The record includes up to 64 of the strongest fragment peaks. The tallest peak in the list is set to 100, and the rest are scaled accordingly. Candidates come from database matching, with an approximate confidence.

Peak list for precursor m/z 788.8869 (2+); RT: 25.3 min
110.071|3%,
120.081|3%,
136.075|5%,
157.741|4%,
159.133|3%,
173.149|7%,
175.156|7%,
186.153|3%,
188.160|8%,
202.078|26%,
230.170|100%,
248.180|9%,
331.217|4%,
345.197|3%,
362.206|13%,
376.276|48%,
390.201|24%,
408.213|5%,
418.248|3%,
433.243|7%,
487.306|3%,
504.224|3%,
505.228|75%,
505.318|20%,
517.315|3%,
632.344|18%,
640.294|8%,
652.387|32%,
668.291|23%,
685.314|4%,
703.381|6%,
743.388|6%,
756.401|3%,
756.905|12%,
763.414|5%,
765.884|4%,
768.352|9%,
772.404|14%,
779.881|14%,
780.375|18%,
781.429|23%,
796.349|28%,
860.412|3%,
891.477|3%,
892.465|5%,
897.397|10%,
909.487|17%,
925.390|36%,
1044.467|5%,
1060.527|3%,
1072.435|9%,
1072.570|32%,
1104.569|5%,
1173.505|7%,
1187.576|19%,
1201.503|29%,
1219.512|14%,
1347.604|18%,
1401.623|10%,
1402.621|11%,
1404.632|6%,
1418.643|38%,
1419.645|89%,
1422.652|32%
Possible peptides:
- [+229.1629]-C[+57.0215]DYQEFEK[+229.1629] | very high
Modified residues: a TMT 6/10/11-plex tag on the N-terminus, carbamidomethylation on C1 and a TMT 6/10/11-plex tag on K8
Chemical formula: C64[13C]8H107N13[15N]2O22S
Calculated mass: 1575.7645 Da
Mass error: -3.3 ppm
Bonds covered: 7 of 7
Order taken from the database: none
What each peak is:
ion	m/z
intact tag	230.170
b2	505.228
y1	376.276
b5	925.390
y3	652.387
b7	1201.503
b4	796.349
b1	390.201
y4	781.429
b3	668.291
y2	505.318
y7	1187.576
precursor-NH3++	780.375
y5	909.487
precursor-H2O++	779.881
a1	362.206
a5	897.397
a4	768.352
a3	640.294
a7	1173.505
y5-NH3	892.465
imm. Y	136.075
y4-H2O	763.414
imm. F	120.081
y2-H2O	487.306
y5-H2O	891.477

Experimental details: Material from Chryseobacterium sp. P567 was analysed. Recorded for this sample: strain: WX1; material: cells; time: 24 h; medium: doxycycline degradation medium. The peptides come from proteins digested with trypsin. These are HCD spectra acquired on Orbitrap Exploris 480.